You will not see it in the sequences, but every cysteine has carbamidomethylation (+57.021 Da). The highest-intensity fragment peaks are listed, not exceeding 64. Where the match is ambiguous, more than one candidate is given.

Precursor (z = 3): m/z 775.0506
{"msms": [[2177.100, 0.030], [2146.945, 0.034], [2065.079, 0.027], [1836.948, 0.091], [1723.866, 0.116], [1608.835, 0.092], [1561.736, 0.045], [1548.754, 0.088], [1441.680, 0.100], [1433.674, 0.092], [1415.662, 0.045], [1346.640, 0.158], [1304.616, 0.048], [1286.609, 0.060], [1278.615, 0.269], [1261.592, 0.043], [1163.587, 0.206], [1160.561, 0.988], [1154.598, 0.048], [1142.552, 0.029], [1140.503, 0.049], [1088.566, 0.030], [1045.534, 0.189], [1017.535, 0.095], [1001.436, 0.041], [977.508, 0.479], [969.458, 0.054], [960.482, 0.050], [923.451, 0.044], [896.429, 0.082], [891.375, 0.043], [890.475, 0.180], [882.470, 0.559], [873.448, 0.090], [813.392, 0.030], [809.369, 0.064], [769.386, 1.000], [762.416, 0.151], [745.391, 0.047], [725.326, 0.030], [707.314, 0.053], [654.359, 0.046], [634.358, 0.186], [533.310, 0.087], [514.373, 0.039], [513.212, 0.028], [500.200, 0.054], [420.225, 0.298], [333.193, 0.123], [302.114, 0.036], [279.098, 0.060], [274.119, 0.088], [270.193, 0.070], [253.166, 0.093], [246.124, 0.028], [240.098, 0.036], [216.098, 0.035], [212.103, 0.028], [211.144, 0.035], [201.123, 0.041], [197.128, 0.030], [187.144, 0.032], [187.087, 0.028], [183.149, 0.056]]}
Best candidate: IRPASEDIYDWSQQTLSWK
Probability: 99%
Mods: none
Molecular formula: C105H155N27O33
Calculated monoisotopic mass: 2322.1281 Da
Explained intensity: 81%
Bond coverage: 13 of 18
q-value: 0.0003
Neutral mass: 2322.130 Da
Residues the ladder does not order: I1-R2, P3-E6, W18-K19
Ion assignments:
201.123: int. LS
216.098: int. SQ
246.124: int. WS-CO
253.166: b2-NH3
270.193: b2
274.119: int. WS
279.098: int. YD
302.114: int. DW
333.193: y2
420.225: y3
500.200: int. PASED
533.310: y4
634.358: y5
654.359: b6
745.391: y6-NH3
762.416: y6
769.386: b7
873.448: y7-NH3
882.470: b8
890.475: y7
960.482: y8-NH3
977.508: y8
1017.535: a9
1045.534: b9
1142.552: b10-H2O
1160.561: b10
1163.587: y9
1261.592: y10-NH3
1278.615: y10
1346.640: b11
1415.662: b12-H2O
1433.674: b12
1441.680: y11
1561.736: b13

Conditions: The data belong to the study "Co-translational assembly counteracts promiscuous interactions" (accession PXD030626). The sample analysed here came from Saccharomyces cerevisiae. Conditions of this sample: material: affinity pull-down eluate. Digest: trypsin. Spectra were acquired on Orbitrap Fusion Lumos. These are deconvoluted peaks, so an ion of higher charge, the precursor included, can appear at its 1+ m/z.